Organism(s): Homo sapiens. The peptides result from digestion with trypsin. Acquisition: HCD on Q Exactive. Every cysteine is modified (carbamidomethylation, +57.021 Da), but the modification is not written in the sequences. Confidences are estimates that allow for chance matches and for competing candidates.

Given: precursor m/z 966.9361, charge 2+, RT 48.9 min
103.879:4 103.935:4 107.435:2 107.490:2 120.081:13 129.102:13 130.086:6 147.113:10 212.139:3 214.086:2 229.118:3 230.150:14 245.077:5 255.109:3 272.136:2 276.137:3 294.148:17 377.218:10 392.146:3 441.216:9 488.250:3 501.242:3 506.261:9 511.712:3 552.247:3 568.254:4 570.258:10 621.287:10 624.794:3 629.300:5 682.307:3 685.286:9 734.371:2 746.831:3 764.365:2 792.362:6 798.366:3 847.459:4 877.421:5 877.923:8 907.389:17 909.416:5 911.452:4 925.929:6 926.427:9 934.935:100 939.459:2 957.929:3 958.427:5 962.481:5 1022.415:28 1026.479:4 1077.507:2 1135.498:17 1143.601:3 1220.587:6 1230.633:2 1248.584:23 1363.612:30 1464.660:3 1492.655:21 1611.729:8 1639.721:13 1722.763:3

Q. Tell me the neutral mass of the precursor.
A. The calculation (m/z − 1.00728) × 2 returns 1931.858 Da.

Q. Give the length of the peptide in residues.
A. 15 residues in total.

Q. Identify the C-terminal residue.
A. Residue: lysine (K).

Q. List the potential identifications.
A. DRTQQYDDLIDEFM(ox)K
Assignment confidence: very strong

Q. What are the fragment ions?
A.
| m/z | ion |
|---|---|
| 147.113 | y1+ |
| 294.148 | y2+ |
| 441.216 | y3+ |
| 570.258 | y4+ |
| 685.286 | y5+ |
| 798.366 | y6+ |
| 911.452 | y7+ |
| 1026.479 | y8+ |
| 909.416 | y14++ |
| 272.136 | b2+ |
| 501.242 | b4+ |
| 629.300 | b5+ |
| 792.362 | b6+ |
| 907.389 | b7+ |
| 1022.415 | b8+ |
| 511.712 | b8++ |
| 1135.498 | b9+ |
| 568.254 | b9++ |
| 1248.584 | b10+ |
| 624.794 | b10++ |
| 1363.612 | b11+ |
| 682.307 | b11++ |
| 1492.655 | b12+ |
| 746.831 | b12++ |
| 1639.721 | b13+ |
| 129.102 | y1-H2O+ |
| 130.086 | y1-NH3+ |
| 230.150 | y2-CH4SO+ |
| 276.137 | y2-H2O+ |
| 377.218 | y3-CH4SO+ |
| 506.261 | y4-CH4SO+ |
| 552.247 | y4-H2O+ |
| 621.287 | y5-CH4SO+ |
| 734.371 | y6-CH4SO+ |
| 847.459 | y7-CH4SO+ |
| 962.481 | y8-CH4SO+ |
| 1077.507 | y9-CH4SO+ |
| 877.421 | y14-CH4SO++ |
| 255.109 | b2-NH3+ |
| 1722.763 | b14-CH4SO+ |
| 764.365 | a6+ |
| 1220.587 | a10+ |
| 1464.660 | a12+ |
| 1611.729 | a13+ |
| 934.935 | precursor-CH4SO++ |
| 957.929 | precursor-H2O++ |
| 958.427 | precursor-NH3++ |
| 229.118 | int. DL |
| 245.077 | int. DE |
| 392.146 | int. DEF |
| 120.081 | imm F |
| 877.923 | y14-CH4SO++ 13C |

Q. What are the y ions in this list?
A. y1, y2, y3, y4, y5, y6, y7, y8 and y14.